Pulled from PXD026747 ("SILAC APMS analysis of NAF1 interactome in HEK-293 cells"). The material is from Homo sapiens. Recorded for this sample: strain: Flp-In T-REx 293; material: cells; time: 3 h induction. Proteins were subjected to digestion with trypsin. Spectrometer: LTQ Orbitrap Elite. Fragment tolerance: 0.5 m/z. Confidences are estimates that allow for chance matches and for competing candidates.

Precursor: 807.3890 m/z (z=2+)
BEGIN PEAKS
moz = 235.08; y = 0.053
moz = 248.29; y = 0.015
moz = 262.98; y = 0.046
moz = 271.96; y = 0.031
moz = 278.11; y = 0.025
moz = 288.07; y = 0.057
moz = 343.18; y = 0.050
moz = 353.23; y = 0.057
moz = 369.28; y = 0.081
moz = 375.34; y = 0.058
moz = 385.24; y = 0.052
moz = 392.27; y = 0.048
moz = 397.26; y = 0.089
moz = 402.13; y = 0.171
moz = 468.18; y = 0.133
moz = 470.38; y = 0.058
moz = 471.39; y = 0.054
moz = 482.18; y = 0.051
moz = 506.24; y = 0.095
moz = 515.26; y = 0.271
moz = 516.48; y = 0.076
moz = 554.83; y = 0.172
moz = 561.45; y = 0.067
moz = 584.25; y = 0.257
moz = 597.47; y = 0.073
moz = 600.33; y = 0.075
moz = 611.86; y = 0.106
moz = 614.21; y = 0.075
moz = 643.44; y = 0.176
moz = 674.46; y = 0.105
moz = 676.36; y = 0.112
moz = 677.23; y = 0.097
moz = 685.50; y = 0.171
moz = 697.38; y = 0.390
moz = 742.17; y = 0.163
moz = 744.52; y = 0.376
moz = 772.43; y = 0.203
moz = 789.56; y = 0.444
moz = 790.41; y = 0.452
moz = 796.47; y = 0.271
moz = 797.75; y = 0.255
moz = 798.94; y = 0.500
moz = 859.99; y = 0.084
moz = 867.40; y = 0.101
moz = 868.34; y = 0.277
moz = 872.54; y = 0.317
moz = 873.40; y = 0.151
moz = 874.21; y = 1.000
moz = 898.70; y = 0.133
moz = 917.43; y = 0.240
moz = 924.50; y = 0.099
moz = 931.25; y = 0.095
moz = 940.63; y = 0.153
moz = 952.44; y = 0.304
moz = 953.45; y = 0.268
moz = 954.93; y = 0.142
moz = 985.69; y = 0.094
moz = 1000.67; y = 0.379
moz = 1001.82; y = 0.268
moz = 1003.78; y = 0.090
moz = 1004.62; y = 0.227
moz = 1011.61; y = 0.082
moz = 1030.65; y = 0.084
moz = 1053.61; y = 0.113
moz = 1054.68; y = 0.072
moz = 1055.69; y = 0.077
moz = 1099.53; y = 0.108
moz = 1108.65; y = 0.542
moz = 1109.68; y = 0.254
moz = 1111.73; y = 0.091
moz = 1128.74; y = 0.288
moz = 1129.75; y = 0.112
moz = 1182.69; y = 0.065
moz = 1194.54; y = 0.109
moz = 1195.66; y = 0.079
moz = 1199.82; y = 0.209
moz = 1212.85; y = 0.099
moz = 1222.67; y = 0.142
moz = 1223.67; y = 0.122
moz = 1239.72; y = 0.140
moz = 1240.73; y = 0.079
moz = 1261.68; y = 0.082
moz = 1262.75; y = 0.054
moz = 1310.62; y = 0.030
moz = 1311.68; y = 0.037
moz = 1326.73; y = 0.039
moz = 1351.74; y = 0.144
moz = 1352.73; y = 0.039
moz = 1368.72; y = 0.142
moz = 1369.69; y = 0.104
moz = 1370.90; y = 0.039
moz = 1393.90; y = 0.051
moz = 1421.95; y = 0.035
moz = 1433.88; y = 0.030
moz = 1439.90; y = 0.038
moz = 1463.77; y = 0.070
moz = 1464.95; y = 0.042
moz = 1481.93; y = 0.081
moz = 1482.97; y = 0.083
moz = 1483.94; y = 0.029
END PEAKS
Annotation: 470.38: y_3, 584.25: y_4, 697.38: y_5, 796.47: y_6, 924.50: y_7, 1011.61: y_8, 1108.65: y_9, 554.83: y_9++, 1222.67: y_10, 611.86: y_10++, 1351.74: y_11, 676.36: y_11++, 392.27: b_3, 506.24: b_4, 917.43: b_8, 1030.65: b_9, 235.08: a_2, 790.41: a_7, 1109.68: y_9 iso1, 1223.67: y_10 iso1, 1352.73: y_11 iso1
First choice: YVENPSQVLNC[Carbamidomethyl]ER[Label:13C(6)]
Reliability: 99%
Alternatives: -
Error: +1.5 ppm | Matched intensity: 26% | Cleavages seen: 9 of 12 | Protein: Nuclear pore complex protein Nup155 (NUP155, O75694) | Protein's organism: Homo sapiens | Precursor neutral mass: 1612.763 Da | Residues whose order the peaks leave open: Y1-V2, C11-R13